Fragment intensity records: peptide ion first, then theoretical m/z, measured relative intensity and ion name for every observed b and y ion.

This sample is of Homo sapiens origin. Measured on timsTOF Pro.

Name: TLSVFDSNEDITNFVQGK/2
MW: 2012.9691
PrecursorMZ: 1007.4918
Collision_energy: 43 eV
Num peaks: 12
332.193 92 y3
401.239 89 b4
431.261 77 y4
548.308 79 b5
578.330 83 y5
663.335 53 b6
793.420 66 y7
1021.531 100 y9
1221.563 40 b11
1351.649 38 y12
1466.676 37 y13
1613.744 45 y14

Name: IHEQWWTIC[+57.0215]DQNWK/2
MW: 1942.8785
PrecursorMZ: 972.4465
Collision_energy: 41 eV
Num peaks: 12
380.193 48 b3
508.251 100 b4
575.294 42 y4
690.321 20 y5
694.331 77 b5
850.351 15 y6
880.410 82 b6
963.435 40 y7
1064.483 39 y8
1094.542 45 b8
1250.562 82 y9
1436.642 50 y10

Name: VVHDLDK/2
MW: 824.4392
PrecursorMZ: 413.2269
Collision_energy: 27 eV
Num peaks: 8
262.140 3 y2
336.203 30 b3
375.224 100 y3
451.230 32 b4
490.251 45 y4
627.310 27 y5
679.341 27 b6
726.378 10 y6